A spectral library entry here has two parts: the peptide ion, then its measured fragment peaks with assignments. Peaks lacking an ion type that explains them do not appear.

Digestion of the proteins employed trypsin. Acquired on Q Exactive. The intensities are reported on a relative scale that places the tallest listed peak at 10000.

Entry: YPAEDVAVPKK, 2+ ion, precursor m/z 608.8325
	129.102 Th / 10000 <y1-H2O>
	130.086 Th / 953 <y1-NH3>
	136.076 Th / 4294 <Imm-Y>
	147.113 Th / 1382 <y1>
	233.128 Th / 1832 <a2>
	257.197 Th / 325 <y2-H2O>
	261.123 Th / 1351 <b2>
	275.208 Th / 1028 <y2>
	286.140 Th / 725 <internal DVA>
	298.139 Th / 1847 <internal PAE>
	316.113 Th / 440 <internal AED>
	332.160 Th / 498 <b3>
	344.146 Th / 334 <internal EDV>
	354.249 Th / 842 <y3-H2O>
	372.260 Th / 7666 <y3>
	413.166 Th / 2681 <internal PAED>
	415.182 Th / 737 <internal AEDV>
	471.330 Th / 703 <y4>
	512.233 Th / 854 <internal PAEDV>
	527.301 Th / 985 <y10++>
	542.363 Th / 685 <y5>
	576.225 Th / 403 <b5>
	583.271 Th / 1870 <internal PAEDVA>
	641.437 Th / 680 <y6>
	746.343 Th / 313 <b7>
	756.463 Th / 818 <y7>
	885.505 Th / 1104 <y8>
	956.540 Th / 1816 <y9>
	1053.604 Th / 369 <y10>
Assignment confidence: 0.99

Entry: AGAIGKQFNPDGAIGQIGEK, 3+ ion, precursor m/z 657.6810
	120.081 Th / 5020 <Imm-F>
	129.066 Th / 1520 <b2>
	129.102 Th / 10000 <y1-H2O>
	130.087 Th / 847 <y1-NH3>
	147.113 Th / 1434 <y1>
	200.103 Th / 1912 <b3>
	258.145 Th / 714 <y2-H2O>
	270.109 Th / 1223 <internal PDG>
	299.171 Th / 776 <internal IGQ>
	333.177 Th / 1766 <y3>
	341.146 Th / 876 <internal PDGA>
	446.262 Th / 1379 <y4>
	631.342 Th / 3318 <y6>
	744.427 Th / 1703 <y7>
	872.487 Th / 1428 <y9>
	987.506 Th / 1189 <y10>
	1084.564 Th / 1033 <y11>
Assignment confidence: 0.99

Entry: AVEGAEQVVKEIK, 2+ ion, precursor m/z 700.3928
	129.066 Th / 641 <internal GA>
	129.102 Th / 7944 <y1-H2O>
	130.087 Th / 1630 <y1-NH3>
	143.118 Th / 10000 <a2>
	147.113 Th / 2739 <y1>
	159.077 Th / 632 <internal EG-CO>
	171.113 Th / 5723 <b2>
	187.071 Th / 1089 <internal EG>
	201.087 Th / 1211 <internal AE>
	201.123 Th / 1061 <internal VE-CO>
	228.170 Th / 592 <internal VK>
	229.119 Th / 750 <internal VE>
	240.098 Th / 1088 <internal EQ-H2O>
	240.133 Th / 1041 <internal KE-H2O>
	258.109 Th / 2017 <internal EQ>
	258.145 Th / 607 <internal KE>
	260.197 Th / 2413 <y2>
	286.142 Th / 600 <internal VEG>
	329.146 Th / 798 <internal AEQ>
	339.167 Th / 706 <b4-H2O>
	357.174 Th / 1082 <b4>
	371.230 Th / 1682 <y3-H2O>
	386.166 Th / 600 <internal GAEQ>
	389.239 Th / 1110 <y3>
	400.219 Th / 631 <a5>
	428.211 Th / 703 <b5>
	517.335 Th / 2576 <y4>
	550.818 Th / 775 <y10++>
	606.337 Th / 886 <y11-H2O++>
	615.347 Th / 897 <y11++>
	616.404 Th / 2245 <y5>
	715.471 Th / 1395 <y6>
	784.393 Th / 678 <b8>
	826.500 Th / 1055 <y7-NH3>
	843.537 Th / 866 <y7>
	954.548 Th / 738 <y8-H2O>
	972.578 Th / 1257 <y8>
	1100.639 Th / 1898 <y10>
	1140.586 Th / 649 <b11>
	1229.678 Th / 1613 <y11>
Assignment confidence: 0.99

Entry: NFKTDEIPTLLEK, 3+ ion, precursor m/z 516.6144
	120.081 Th / 10000 <Imm-F>
	129.102 Th / 8608 <y1-H2O>
	130.086 Th / 1414 <y1-NH3>
	147.113 Th / 2358 <y1>
	234.123 Th / 2126 <a2>
	258.146 Th / 2125 <y2-H2O>
	262.119 Th / 827 <b2>
	276.153 Th / 1566 <y2>
	294.181 Th / 3457 <internal IPT-H2O>
	312.192 Th / 3276 <internal IPT>
	346.123 Th / 1252 <internal TDE>
	350.715 Th / 1920 <y6++>
	389.239 Th / 2156 <y3>
	425.278 Th / 1126 <internal IPTL>
	474.220 Th / 1610 <internal KTDE>
	502.324 Th / 1840 <y4>
	554.322 Th / 871 <internal PTLLE>
	603.373 Th / 2271 <y5>
	700.425 Th / 5322 <y6>
	735.330 Th / 2820 <b6>
Assignment confidence: 0.99

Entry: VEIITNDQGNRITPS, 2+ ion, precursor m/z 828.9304
	171.113 Th / 681 <internal TP-CO>
	185.092 Th / 768 <y2-H2O>
	186.088 Th / 786 <internal QG>
	197.129 Th / 945 <internal IT-H2O>
	199.108 Th / 882 <internal TP>
	201.123 Th / 3555 <a2>
	203.102 Th / 9307 <y2>
	215.140 Th / 1125 <internal IT>
	229.118 Th / 10000 <b2>
	243.133 Th / 718 <internal EI>
	244.093 Th / 925 <internal DQ>
	304.151 Th / 656 <y3>
	342.202 Th / 3840 <b3>
	744.406 Th / 1052 <y7>
	855.433 Th / 862 <y8-NH3>
	872.455 Th / 1802 <y8>
	987.471 Th / 645 <y9>
	1101.524 Th / 1183 <y10>
	1202.577 Th / 2874 <y11>
	1240.618 Th / 604 <b11>
	1315.660 Th / 1062 <y12>
Assignment confidence: 0.99